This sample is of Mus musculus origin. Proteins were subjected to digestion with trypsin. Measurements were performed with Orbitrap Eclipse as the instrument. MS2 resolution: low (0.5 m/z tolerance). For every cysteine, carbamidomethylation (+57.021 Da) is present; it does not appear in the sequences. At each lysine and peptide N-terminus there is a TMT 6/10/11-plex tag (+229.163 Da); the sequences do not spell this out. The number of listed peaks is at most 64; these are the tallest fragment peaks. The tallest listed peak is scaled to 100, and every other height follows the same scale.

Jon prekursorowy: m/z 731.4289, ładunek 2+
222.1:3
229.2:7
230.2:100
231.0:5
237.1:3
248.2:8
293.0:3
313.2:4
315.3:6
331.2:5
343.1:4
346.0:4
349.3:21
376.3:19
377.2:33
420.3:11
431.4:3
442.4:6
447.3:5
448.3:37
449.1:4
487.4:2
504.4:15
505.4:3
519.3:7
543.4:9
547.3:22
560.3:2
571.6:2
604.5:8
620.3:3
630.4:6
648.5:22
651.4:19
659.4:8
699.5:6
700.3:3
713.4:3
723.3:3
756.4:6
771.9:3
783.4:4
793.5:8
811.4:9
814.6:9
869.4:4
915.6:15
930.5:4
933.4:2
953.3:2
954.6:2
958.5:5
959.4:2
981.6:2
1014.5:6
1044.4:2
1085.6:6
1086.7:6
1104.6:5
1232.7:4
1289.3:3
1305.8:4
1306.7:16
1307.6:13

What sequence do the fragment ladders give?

The precursor sits at m/z 731.4289 with charge 2+, so the neutral mass is 1460.843 Da.

y series | from C-terminus | start H2O + H+ (19.018):
y1 376.3: +357.3 = K(+229.16)
y2 504.4: +128.1 = Q
y3 651.4: +147.0 = F
y4 814.6: +163.2 = Y
y5 915.6: +101.0 = T
y6 1014.5: +98.9 = V
y7 1085.6: +71.1 = A
From the last y ion up to MH+: 376.3 = F with the terminal +229.16

From a start of one proton (1.007), the b ions read from the N-terminal end:
b1 377.2: +376.2 = F with the terminal +229.16
b2 448.3: +71.1 = A
b3 547.3: +99.0 = V
b4 648.5: +101.2 = T
b5 811.4: +162.9 = Y
b6 958.5: +147.1 = F
b7 1086.7: +128.2 = Q
MH+ minus water minus the last b ion: 357.1 = K(+229.16)

FAVTYFQK, calculated mass 1460.843 Da, is the peptide that was matched.

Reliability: firm
Annotation: a1 349.3, y1 376.3, b1 377.2, a2 420.3, b2 448.3, b2 isotope 449.1, y2-NH3 487.4, y2 504.4, y2 isotope 505.4, y7^2+ 543.4, b3 547.3, b4-H2O 630.4, b4 648.5, y3 651.4, b5-H2O 793.5, b5 811.4, y4 814.6, y5 915.6, a6 930.5, b6 958.5, b6 isotope 959.4, y6 1014.5, y7 1085.6, b7 1086.7